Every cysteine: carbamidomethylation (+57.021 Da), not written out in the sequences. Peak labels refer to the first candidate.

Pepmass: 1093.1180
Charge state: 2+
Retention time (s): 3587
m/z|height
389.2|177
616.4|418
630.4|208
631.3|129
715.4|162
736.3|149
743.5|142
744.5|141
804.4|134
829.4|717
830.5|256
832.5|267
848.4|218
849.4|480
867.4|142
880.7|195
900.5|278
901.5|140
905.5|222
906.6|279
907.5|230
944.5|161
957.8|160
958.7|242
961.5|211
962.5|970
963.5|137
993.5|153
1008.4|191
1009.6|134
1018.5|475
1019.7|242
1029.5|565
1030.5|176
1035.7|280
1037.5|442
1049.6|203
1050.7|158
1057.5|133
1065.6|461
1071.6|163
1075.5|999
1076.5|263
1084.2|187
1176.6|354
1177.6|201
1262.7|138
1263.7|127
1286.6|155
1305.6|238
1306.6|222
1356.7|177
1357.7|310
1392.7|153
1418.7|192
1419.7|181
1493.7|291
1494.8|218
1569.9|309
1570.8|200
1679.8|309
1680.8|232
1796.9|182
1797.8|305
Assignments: 389.2 = y3, 616.4 = y5, 715.4 = y6, 829.4 = y7, 830.5 = y7 isotope, 880.7 = b8, 900.5 = y8, 901.5 = y8 isotope, 993.5 = y17 2+, 1009.6 = b9, 1029.5 = y9, 1030.5 = y9 isotope, 1084.2 = precursor-H2O 2+, 1176.6 = y10, 1177.6 = y10 isotope, 1305.6 = y11, 1306.6 = y11 isotope, 1356.7 = b12, 1418.7 = y12, 1419.7 = y12 isotope, 1569.9 = b14, 1570.8 = b14 isotope, 1796.9 = b16
Rank 1: EAIINLLLEFEANVNILTR [almost certain]
Modified residues: none
Molecular formula: C99H165N25O30
Share of listed intensity explained: 35%
Backbone bonds with an ion: 10 of 18
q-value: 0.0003
Order not fixed by the main ion series: E1-A2, I3-L7, N15-I16, L17-R19

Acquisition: Synthetic tryptic peptides representing human proteins were made in pools of about 1,000 peptides and measured by LC-MS/MS. Runs differ by peptide pool and by fragmentation method (HCD, CID, ETD, EThCD), to build a spectral library for deep-learning spectrum prediction. Recorded with CID fragmentation (instrument: Orbitrap Fusion ETD). Low-resolution MS/MS; allow 0.5 m/z on fragment masses. These are synthetic peptides, not a digest.